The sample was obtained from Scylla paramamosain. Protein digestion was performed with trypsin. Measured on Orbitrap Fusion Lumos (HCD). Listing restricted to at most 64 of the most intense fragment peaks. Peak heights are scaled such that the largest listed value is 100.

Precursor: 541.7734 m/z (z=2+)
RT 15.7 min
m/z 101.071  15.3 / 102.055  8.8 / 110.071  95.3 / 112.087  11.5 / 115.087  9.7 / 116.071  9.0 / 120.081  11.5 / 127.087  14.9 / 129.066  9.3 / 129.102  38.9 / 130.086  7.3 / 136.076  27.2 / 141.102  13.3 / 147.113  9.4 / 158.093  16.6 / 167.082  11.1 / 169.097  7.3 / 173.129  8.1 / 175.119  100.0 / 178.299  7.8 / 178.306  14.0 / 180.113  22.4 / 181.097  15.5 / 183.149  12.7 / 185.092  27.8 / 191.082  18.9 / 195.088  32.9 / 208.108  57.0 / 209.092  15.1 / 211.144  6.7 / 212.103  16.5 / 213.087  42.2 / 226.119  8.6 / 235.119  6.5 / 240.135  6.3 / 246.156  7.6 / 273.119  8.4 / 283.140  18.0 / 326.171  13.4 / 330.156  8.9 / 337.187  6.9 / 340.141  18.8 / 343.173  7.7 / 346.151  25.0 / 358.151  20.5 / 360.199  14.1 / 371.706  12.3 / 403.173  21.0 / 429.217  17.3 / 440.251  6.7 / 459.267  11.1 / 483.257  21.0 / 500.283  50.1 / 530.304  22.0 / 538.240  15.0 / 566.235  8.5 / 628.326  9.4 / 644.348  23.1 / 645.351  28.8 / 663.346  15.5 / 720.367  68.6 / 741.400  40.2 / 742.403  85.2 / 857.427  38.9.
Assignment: QPHGYPLDR (0.99)
Elemental formula: C48H71N15O14
Calculated monoisotopic mass: 1081.5305 Da
Explained intensity: 52%
Cleavages seen: 5 of 8
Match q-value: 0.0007
Order not fixed by the main ion series: Q1-P2, P6-D8
Ions assigned: 175.119 (y1), 110.071 (immonium H), 720.367 (y6), 208.108 (b2-H2O), 500.283 (y4), 857.427 (y7), 195.088 (int(HG)), 136.076 (immonium Y), 346.151 (b3-NH3), 403.173 (b4-NH3), 483.257 (y4-NH3), 358.151 (int(HGY)), 429.217 (y7^2), 158.093 (y1-NH3), 663.346 (y5), 101.071 (a1), 209.092 (b2-NH3), 326.171 (int(PLD)), 183.149 (int(PL-CO)), 112.087 (immonium R-NH3), 226.119 (b2), 566.235 (b5-NH3), 273.119 (y2-NH3), 211.144 (int(PL)), 235.119 (int(PH))
Probably mixed in: GAPDPNAVNAR, charge 2, m/z 541.27; its peaks: 129.066 (b2), 246.156 (y2), 360.199 (y3), 459.267 (y4), 530.304 (y5), 644.348 (y6), 741.400 (y7)